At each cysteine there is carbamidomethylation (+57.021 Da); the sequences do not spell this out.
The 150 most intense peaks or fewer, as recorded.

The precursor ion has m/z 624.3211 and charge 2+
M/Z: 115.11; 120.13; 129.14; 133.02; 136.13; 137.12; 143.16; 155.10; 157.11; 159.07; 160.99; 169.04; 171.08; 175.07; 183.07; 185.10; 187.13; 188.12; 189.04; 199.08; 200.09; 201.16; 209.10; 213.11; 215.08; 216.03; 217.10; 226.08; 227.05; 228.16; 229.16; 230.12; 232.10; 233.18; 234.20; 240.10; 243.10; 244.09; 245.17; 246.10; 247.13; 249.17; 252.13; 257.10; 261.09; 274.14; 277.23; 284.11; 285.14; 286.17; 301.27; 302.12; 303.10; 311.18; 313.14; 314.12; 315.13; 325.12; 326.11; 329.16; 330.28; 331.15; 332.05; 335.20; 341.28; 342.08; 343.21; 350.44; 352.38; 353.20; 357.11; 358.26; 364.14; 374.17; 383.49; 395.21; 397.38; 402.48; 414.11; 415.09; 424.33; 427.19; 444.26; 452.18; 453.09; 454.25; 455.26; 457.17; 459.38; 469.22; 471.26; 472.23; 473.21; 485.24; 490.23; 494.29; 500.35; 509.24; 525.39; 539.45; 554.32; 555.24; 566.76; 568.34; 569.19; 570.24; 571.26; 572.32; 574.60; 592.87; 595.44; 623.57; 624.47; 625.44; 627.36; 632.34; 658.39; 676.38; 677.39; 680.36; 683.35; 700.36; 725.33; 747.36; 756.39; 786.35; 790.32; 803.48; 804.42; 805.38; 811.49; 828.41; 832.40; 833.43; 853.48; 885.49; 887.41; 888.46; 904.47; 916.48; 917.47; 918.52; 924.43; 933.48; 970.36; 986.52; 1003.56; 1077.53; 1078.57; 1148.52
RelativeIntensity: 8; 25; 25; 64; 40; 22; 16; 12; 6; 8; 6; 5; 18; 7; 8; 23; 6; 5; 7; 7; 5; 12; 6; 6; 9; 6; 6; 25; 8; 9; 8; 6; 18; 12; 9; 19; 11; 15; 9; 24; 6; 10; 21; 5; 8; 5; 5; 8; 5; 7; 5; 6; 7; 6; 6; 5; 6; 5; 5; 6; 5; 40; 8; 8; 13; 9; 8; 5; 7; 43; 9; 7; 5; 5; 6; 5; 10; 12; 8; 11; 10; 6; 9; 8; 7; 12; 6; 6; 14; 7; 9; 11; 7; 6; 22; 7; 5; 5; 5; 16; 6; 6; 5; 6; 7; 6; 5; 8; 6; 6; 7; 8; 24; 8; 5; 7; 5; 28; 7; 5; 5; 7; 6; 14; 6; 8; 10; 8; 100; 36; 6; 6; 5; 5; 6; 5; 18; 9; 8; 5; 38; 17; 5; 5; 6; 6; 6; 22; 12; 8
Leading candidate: VACIGAWHPAR(+10.01) 0.99
PTMs: a heavy SILAC label on R11; Theoretical neutral mass: 1246.6269 Da; Precursor mass error: +0.6 ppm; Explained intensity: 33%; Bonds covered: 9 of 10
Annotated peaks:
804.42	y7
353.20	y3
331.15	b3
917.47	y8
805.38	y7 isotope
676.38	y5
185.10	y1
490.23	y4
1077.53	y9
171.08	b2
918.52	y8 isotope
539.45	y9 2+
143.16	a2
747.36	y6
459.38	y8 2+
1078.57	y9 isotope
472.23	y4-H2O
444.26	b4
159.07	imm. W
335.20	y3-H2O
1148.52	y10
572.32	b6
303.10	a3
677.39	y5 isotope
554.32	b6-H2O
313.14	b3-H2O

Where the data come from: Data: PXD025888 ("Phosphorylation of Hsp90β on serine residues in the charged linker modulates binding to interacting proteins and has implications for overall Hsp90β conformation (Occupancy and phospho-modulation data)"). Organism: Homo sapiens. The experiment used Orbitrap Fusion as its mass spectrometer. Fragment tolerance: 0.5 m/z.